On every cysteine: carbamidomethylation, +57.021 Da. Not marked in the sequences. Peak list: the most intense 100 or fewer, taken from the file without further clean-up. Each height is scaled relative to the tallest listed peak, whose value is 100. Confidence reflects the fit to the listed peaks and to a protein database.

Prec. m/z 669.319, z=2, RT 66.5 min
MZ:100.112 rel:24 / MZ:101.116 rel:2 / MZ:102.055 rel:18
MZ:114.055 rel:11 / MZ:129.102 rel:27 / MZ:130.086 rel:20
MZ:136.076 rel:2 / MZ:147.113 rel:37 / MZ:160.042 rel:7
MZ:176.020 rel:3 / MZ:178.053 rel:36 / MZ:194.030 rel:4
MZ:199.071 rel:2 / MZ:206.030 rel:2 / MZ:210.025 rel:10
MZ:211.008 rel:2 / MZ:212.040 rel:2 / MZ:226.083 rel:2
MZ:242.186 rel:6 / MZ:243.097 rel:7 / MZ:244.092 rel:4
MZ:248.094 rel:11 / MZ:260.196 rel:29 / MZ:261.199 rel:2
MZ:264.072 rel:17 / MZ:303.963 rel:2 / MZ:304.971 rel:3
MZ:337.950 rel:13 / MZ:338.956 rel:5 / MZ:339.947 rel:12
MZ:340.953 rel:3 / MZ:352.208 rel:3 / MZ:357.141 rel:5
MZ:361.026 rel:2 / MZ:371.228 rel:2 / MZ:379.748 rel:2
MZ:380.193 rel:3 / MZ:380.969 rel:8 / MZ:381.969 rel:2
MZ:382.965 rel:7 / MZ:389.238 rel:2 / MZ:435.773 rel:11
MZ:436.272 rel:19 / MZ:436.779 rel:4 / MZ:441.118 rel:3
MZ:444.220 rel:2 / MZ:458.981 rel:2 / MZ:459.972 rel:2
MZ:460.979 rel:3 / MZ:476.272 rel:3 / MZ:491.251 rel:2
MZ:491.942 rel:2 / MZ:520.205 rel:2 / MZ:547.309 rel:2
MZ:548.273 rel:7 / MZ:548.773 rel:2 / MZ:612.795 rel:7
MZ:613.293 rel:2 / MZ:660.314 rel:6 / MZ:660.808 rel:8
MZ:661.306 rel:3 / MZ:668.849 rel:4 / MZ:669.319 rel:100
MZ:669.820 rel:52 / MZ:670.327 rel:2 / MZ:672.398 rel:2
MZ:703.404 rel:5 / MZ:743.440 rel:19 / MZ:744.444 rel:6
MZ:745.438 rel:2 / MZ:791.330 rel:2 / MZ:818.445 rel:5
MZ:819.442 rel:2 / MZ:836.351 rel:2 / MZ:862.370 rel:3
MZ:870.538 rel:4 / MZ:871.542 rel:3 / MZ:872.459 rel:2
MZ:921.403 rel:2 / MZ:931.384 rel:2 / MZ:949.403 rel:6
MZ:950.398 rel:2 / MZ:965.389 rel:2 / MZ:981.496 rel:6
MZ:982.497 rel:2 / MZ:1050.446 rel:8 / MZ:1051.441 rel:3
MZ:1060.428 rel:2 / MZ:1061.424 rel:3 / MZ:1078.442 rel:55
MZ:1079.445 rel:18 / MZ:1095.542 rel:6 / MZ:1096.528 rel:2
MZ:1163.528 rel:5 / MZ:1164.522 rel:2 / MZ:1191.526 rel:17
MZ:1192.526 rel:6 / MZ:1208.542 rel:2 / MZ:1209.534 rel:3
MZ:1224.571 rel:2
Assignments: 102.06 Imm-E, 114.06 b1, 129.10 y1-H2O, 130.09 y1-NH3, 136.08 Imm-Y, 147.11 y1, 226.08 int. EN-H2O, 242.19 y2-H2O, 243.10 b2, 244.09 int. EN, 260.20 y2, 261.20 y2 iso1, 352.21 y6++, 357.14 b3, 371.23 y3-H2O, 389.24 y3, 444.22 int. RASE, 476.27 y4, 491.25 y8++, 520.21 b4, 547.31 y5, 548.27 y9++, 548.77 y9++ iso1, 612.80 y10++, 613.29 y10++ iso1, 660.31 precursor-H2O++, 660.81 precursor-NH3++, 661.31 precursor-NH3++ iso1, 669.32 precursor++, 669.82 precursor++ iso1, 670.33 precursor++ iso2, 703.40 y6, 791.33 b6, 818.45 y7, 819.44 y7 iso1, 862.37 b7, 921.40 a8, 931.38 b8-H2O, 949.40 b8, 950.40 b8 iso1, 981.50 y8, 982.50 y8 iso1, 1050.45 a9, 1051.44 a9 iso1, 1060.43 b9-H2O, 1061.42 b9-NH3, 1078.44 b9, 1079.45 b9 iso1, 1095.54 y9, 1163.53 a10, 1164.52 a10 iso1, 1191.53 b10, 1192.53 b10 iso1, 1224.57 y10
Candidate peptides:
1. [+42.0106]-AENYDRASELK: 99%
Elemental formula: C56H88N16O22 | Intensity explained: 66% | Bond coverage: 10 of 10 | Measured neutral mass: 1336.623 Da | Stretches of unproven order: none

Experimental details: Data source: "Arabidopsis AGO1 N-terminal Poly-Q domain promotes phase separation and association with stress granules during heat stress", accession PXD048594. Organism(s): Arabidopsis thaliana. GFP-AGO1 was immunoprecipitated from Arabidopsis seedlings after 1 h heat stress at 37°C and its interacting proteins were identified by mass spectrometry. Enrichment was measured against Col-0 and GFP-only control IPs. Sample details: material: seedlings, GFP immunoprecipitate. Protease for the digest: trypsin. The data come from Q Exactive Plus.